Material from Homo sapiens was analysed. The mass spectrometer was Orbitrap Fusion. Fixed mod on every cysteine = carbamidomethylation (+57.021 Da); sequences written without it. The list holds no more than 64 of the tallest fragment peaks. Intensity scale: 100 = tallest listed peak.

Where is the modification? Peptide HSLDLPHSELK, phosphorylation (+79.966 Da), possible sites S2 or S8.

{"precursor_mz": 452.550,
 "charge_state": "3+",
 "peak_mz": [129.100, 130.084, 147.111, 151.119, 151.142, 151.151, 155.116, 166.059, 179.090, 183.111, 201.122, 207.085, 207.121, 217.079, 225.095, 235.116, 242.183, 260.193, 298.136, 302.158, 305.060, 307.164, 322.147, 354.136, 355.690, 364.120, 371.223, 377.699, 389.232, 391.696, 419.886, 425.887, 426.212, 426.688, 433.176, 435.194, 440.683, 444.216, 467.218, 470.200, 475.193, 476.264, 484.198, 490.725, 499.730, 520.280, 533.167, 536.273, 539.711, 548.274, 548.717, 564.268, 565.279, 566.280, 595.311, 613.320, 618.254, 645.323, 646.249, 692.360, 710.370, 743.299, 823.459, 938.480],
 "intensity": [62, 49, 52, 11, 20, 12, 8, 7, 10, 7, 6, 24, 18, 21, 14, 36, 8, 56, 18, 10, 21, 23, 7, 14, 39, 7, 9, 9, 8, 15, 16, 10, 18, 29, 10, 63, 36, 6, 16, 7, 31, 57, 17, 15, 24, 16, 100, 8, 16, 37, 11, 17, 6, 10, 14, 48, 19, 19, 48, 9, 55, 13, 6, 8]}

Ion evidence (y4+ at 476.264, b4+ at 533.167 and y6+ at 710.370) fits S2, not S8. The modified site is S2, giving HS(+79.97)LDLPHSELK.

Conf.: 99%
Interpreted peaks: 129.100 y1-H2O+, 130.084 y1-NH3+, 147.111 y1+, 207.085 b2-H3PO4+, 207.121 PH-CO internal, 217.079 SE internal, 225.095 HS internal, 235.116 PH internal, 242.183 y2-H2O+, 260.193 y2+, 305.060 b2+, 307.164 y5++, 322.147 PHS internal, 354.136 HSE internal, 355.690 y6++, 371.223 y3-H2O+, 389.232 y3+, 391.696 b7-H3PO4++, 419.886 parent-H3PO4+++, 435.194 b4-H3PO4+, 440.683 b7++, 467.218 HSEL internal, 475.193 b8-H2O++, 476.264 y4+, 484.198 b8++, 499.730 b9-H3PO4++, 533.167 b4+, 539.711 b9-H2O++, 548.274 b5-H3PO4+, 548.717 b9++, 564.268 PHSEL internal, 565.279 PHSEL internal iso1, 595.311 y5-H2O+, 613.320 y5+, 618.254 a5+, 645.323 b6-H3PO4+, 646.249 b5+, 692.360 y6-H2O+, 710.370 y6+, 743.299 b6+, 823.459 y7+, 938.480 y8+